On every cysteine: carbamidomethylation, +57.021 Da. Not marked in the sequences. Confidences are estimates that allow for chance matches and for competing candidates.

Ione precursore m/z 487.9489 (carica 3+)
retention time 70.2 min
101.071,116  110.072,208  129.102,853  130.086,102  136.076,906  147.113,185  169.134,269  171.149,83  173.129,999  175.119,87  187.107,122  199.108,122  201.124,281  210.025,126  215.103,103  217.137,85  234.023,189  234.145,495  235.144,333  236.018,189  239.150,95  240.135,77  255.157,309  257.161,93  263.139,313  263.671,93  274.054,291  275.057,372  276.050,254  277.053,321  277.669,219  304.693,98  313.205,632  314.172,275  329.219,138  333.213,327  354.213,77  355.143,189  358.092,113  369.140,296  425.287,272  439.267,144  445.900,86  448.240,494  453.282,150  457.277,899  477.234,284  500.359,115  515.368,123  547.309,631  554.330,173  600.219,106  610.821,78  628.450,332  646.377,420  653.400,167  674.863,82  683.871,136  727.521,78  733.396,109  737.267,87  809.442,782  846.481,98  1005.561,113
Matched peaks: 101.07 (imm(Q)), 129.10 (y1-H2O), 130.09 (y1-NH3), 136.08 (imm(Y)), 147.11 (y1), 173.13 (a2), 187.11 (int. VS), 201.12 (b2), 215.10 (int. VD), 234.15 (y2), 235.14 (int. VY-CO), 257.16 (int. KQ), 263.14 (int. VY), 277.67 (b5^2), 314.17 (int. VVD), 329.22 (b3), 333.21 (y3), 354.21 (int. KQP), 439.27 (b4-H2O), 448.24 (y4), 453.28 (int. VKQP), 457.28 (b4), 477.23 (int. YVVD), 547.31 (y5), 554.33 (b5), 646.38 (y6), 653.40 (b6), 809.44 (y7), 1005.56 (y9)
What it could be:
- TVKQPVYVVDVSK [99%]
Mods: none
Formula: C67H112N16O20
Theoretical neutral mass: 1460.8239 Da
Explained intensity: 62%
Bond coverage: 11 of 12
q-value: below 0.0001
Source protein: NADH dehydrogenase [ubiquinone] 1 alpha subcomplex subunit 9, mitochondrial (NDUFA9, Q16795)
Location: 235-247
Organism: Homo sapiens
Residues the ladder does not order: T1-V2

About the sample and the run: The study covers Homo sapiens and Mus musculus. The protease used was trypsin. Source instrument: Q Exactive.